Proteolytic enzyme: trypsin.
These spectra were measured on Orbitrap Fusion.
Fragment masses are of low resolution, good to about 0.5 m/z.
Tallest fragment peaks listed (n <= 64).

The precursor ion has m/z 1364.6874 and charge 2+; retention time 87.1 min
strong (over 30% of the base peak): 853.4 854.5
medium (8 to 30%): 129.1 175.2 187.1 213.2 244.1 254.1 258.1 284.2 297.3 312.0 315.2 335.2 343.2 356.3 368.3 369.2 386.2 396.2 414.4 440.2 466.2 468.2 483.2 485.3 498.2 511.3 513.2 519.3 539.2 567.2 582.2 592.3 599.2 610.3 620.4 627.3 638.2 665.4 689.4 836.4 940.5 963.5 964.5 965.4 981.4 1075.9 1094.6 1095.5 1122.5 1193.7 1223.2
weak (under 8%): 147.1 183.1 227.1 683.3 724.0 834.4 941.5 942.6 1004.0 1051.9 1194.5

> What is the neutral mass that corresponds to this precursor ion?
2727.360 Da, where the mass equals 2 times (m/z − 1.00728).

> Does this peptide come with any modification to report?
None to report.

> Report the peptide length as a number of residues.
Length: 27 residues.

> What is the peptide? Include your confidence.
AGEGVVNPDGTLTAGPVVLQPEEYTSK
Certainty: 99%

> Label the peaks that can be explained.
| m/z | ion |
|---|---|
| 129.1 | b2 |
| 147.1 | y1 |
| 258.1 | b3 |
| 315.2 | b4 |
| 335.2 | y3 |
| 386.2 | a5 |
| 396.2 | b5-H2O |
| 485.3 | a6 |
| 498.2 | y4 |
| 513.2 | b6 |
| 599.2 | a7 |
| 610.3 | b7-NH3 or y5-NH3 |
| 627.3 | y5 or b7 |
| 724.0 | y13^2+ |
| 836.4 | y7-NH3 |
| 853.4 | y7 |
| 854.5 | y7 iso1 |
| 963.5 | y8-H2O |
| 981.4 | y8 |
| 1094.6 | y9 |
| 1095.5 | y9 iso1 |
| 1193.7 | y10 |

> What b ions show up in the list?
b2, b3, b4 and b6.

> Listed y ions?
y1, y3, y4, y7, y8, y9, y10 and y13.

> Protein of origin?
Isoleucine--tRNA ligase (ileS, A0QX46), residues 905 to 931.

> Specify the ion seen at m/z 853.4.
The peak at m/z 853.4 comes from y7, that is, the last 7 residues (PEEYTSK), charge 1+.